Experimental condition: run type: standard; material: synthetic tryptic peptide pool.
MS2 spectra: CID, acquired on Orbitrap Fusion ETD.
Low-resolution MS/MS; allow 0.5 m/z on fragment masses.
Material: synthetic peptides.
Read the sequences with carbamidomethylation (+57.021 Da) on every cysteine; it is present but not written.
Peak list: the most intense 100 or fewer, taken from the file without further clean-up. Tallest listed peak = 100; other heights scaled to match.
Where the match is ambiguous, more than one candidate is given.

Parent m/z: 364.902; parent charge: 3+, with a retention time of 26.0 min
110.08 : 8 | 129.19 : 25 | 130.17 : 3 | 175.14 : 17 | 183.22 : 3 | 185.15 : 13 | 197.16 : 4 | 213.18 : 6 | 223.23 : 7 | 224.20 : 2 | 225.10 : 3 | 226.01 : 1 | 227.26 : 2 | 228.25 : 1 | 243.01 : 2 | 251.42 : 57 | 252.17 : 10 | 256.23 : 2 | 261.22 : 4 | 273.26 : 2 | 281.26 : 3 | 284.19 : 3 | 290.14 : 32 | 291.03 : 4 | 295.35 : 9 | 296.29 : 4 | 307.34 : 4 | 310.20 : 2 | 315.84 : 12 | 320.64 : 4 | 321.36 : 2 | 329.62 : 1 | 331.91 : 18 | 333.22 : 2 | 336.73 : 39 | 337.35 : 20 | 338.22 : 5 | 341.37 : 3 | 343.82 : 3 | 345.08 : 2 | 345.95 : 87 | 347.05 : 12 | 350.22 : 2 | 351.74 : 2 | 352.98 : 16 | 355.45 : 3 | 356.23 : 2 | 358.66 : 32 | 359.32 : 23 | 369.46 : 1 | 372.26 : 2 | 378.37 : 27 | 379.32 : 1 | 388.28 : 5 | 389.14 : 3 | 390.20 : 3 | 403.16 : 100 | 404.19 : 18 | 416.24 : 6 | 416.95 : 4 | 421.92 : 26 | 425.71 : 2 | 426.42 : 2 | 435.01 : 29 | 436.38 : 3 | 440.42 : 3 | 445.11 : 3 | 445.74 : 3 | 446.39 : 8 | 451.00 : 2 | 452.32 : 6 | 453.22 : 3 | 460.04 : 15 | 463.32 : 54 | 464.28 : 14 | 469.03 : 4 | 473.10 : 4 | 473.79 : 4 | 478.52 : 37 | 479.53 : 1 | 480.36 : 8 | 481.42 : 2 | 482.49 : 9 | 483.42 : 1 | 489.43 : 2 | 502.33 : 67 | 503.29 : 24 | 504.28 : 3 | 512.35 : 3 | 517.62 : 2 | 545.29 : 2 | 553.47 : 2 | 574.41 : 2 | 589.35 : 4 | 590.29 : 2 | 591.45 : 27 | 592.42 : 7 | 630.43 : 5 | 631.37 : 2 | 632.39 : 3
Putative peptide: HLLVKVIDR
ID confidence: highly likely
Lower-ranked matches: none
Modifications: none
Chemical formula: C50H89N15O12
Calculated mass: 1091.6815 Da
Neutral mass: 1091.684 Da
Peak annotations:
175.14: y1
290.14: y2
315.84: y5(2+)
336.73: b6-H2O(2+)
345.95: b6(2+)
403.16: y3
404.19: y3 13C
421.92: y7(2+)
460.04: b8(2+)
463.32: b4
464.28: b4 13C
478.52: y8(2+)
502.33: y4
503.29: y4 13C
591.45: b5
592.42: b5 13C
630.43: y5
631.37: y5 13C